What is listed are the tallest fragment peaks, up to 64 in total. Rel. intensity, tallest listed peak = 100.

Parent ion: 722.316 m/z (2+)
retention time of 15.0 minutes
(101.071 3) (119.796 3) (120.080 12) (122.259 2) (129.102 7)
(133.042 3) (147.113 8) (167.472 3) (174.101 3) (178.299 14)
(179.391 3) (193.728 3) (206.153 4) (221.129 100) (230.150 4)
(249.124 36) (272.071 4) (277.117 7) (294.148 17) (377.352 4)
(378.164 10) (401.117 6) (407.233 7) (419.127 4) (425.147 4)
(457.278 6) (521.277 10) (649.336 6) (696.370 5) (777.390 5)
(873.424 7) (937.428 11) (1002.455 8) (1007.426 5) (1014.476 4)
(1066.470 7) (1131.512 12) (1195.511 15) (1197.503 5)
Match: TFEEC[Carbamidomethyl]QQNLM[Oxidation]K
Assignment confidence: 99%
Theoretical neutral mass: 1442.6170 Da
Bonds covered: 9 of 10
Order taken from the database: T1-F2
Interpreted peaks:
(101.071 3)[imm. Q] (119.796 3)[n/a] (120.080 12)[imm. F] (122.259 2)[n/a] (129.102 7)[y1-H2O]
(133.042 3)[imm. C(cam)] (147.113 8)[y1] (167.472 3)[n/a] (174.101 3)[n/a] (178.299 14)[n/a]
(179.391 3)[n/a] (193.728 3)[n/a] (206.153 4)[n/a] (221.129 100)[a2] (230.150 4)[y2-CH4SO]
(249.124 36)[b2] (272.071 4)[n/a] (277.117 7)[internal FE] (294.148 17)[y2] (377.352 4)[n/a]
(378.164 10)[b3] (401.117 6)[n/a] (407.233 7)[y3] (419.127 4)[internal EEC[Carbamidomethyl]] (425.147 4)[n/a]
(457.278 6)[y4-CH4SO] (521.277 10)[y4] (649.336 6)[y5] (696.370 5)[n/a] (777.390 5)[y6]
(873.424 7)[y7-CH4SO] (937.428 11)[y7] (1002.455 8)[n/a] (1007.426 5)[n/a] (1014.476 4)[n/a]
(1066.470 7)[y8] (1131.512 12)[y9-CH4SO] (1195.511 15)[y9] (1197.503 5)[n/a]

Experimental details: Digestion protease: trypsin. Instrument used: Orbitrap Fusion Lumos.